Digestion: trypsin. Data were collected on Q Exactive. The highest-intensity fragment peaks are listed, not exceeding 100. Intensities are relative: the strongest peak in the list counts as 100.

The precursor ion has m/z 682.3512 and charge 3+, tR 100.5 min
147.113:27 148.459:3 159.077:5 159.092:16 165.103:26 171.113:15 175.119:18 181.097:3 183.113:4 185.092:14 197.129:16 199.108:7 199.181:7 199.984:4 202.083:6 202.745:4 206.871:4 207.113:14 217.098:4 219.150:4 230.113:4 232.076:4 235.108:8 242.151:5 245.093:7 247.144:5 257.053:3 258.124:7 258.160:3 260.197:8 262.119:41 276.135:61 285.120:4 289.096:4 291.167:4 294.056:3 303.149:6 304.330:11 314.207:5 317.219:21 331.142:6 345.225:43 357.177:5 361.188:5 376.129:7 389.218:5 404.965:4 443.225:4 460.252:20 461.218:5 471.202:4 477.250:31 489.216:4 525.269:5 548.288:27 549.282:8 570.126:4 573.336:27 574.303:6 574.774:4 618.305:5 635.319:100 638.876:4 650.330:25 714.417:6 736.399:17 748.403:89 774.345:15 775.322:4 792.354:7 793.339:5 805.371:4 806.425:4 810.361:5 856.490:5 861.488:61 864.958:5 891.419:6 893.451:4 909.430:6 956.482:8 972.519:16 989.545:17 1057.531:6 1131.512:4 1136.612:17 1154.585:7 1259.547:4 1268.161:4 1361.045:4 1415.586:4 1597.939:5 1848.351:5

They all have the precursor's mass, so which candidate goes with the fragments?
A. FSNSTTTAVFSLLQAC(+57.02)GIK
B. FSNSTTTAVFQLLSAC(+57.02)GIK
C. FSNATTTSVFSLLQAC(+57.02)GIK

B, that is, FSNSTTTAVFQLLSAC(+57.02)GIK. b and y ions with a match: 10 for A, 13 for B and 10 for C.

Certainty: 0.99
Identified fragments: y1 147.113, int SA 159.077, int AV 171.113, int SN 202.083, a2 207.113, b2-H2O 217.098, int VF-CO 219.150, int AC(+57.02) 232.076, b2 235.108, int QL 242.151, int VF 247.144, y2 260.197, int FQ 276.135, int AC(+57.02)G 289.096, int LLS 314.207, y3 317.219, b3-H2O 331.142, int SAC(+57.02)G 376.129, int FQL 389.218, y4 477.250, y5 548.288, y6 635.319, y7 748.403, b8-H2O 792.354, b8-NH3 793.339, b8 810.361, y8 861.488, b9-H2O 891.419, b9 909.430, y9-NH3 972.519, y9 989.545, y10 1136.612